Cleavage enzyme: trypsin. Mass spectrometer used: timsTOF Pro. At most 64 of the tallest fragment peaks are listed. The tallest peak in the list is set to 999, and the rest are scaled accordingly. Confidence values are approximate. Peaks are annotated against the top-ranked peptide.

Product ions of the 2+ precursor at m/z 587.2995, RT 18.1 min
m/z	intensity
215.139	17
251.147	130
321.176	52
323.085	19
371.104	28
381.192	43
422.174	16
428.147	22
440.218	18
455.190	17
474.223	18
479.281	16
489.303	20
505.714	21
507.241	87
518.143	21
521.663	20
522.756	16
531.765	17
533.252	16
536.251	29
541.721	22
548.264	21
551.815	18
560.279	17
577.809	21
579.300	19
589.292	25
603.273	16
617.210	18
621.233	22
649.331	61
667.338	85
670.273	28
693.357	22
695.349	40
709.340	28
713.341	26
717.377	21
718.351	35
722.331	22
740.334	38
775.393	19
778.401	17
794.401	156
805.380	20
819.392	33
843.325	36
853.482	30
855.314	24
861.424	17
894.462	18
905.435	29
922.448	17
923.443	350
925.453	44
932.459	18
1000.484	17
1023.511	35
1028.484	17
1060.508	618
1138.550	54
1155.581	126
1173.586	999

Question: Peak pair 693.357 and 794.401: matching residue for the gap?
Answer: Delta = 101.044; match: threonine (T) (residue mass 101.048).

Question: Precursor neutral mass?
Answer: First m/z − 1.00728, then × 2: 1172.584 Da.

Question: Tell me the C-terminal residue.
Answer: Lysine, K.

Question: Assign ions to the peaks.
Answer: 251.147 is b2+ | 321.176 is y3+ | 455.190 is internal-HETS | 589.292 is y5-NH3+ | 649.331 is b6-H2O+ | 667.338 is b6+ | 693.357 is y6+ | 794.401 is y7+ | 905.435 is y8-H2O+ | 923.443 is y8+ | 1060.508 is y9+ | 1173.586 is p+

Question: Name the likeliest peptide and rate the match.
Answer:
  LHETSVWSSK - 0.99

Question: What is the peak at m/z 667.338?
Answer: The peak at m/z 667.338 is the ion b6+, which here means the first 6 residues (LHETSV), charge 1+.

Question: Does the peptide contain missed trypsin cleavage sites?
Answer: None.

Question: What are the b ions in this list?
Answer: b2 and b6.